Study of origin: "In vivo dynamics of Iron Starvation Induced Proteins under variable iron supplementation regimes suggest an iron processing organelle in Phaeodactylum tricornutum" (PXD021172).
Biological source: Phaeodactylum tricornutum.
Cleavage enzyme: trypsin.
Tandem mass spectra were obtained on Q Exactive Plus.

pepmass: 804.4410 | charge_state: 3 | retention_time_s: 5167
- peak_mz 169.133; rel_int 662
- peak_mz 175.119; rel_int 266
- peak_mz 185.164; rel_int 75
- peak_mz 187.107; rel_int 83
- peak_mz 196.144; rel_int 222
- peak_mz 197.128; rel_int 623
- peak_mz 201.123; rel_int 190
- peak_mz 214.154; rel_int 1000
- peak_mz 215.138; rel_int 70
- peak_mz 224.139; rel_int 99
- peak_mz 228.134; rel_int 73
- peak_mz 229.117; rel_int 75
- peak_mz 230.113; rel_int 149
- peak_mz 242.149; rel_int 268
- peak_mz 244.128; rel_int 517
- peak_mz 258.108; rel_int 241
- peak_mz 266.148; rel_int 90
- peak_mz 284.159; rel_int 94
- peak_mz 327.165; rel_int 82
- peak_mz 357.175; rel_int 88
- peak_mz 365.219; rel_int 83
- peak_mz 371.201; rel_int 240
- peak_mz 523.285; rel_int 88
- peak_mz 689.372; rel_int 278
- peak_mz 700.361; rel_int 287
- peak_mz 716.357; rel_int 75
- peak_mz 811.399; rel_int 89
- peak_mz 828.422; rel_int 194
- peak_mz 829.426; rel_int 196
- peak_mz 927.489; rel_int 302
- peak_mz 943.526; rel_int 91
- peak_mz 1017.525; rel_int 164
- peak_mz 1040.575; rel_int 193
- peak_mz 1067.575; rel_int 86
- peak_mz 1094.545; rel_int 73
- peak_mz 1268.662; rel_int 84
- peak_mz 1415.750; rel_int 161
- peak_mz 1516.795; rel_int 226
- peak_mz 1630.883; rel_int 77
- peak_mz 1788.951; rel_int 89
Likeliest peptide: QIPVSVSALTFDLLVQSLEHSK
Assignment confidence: probable, 90%
Formula: C109H179N27O34
Precursor error: -4.0 ppm
Explained intensity: 43%
Cleavages seen: 8 of 21
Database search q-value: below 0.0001
Protein: Uncharacterized protein (PHATRDRAFT_42441, B7FRA8)
Species: Phaeodactylum tricornutum
Order not fixed by the main ion series: Q1-I2, P3-L9, F11-L13, S17-E19, H20-K22
Peak labels: 214.15 a2, 927.49 y8, 700.36 y6, 242.15 b2, 371.20 y3, 1516.80 y13, 829.43 y7 isotope, 828.42 y7, 1040.58 y9, 1415.75 y12, 224.14 b2-H2O, 284.16 int PVS, 266.15 int PVS-H2O, 811.40 y7-NH3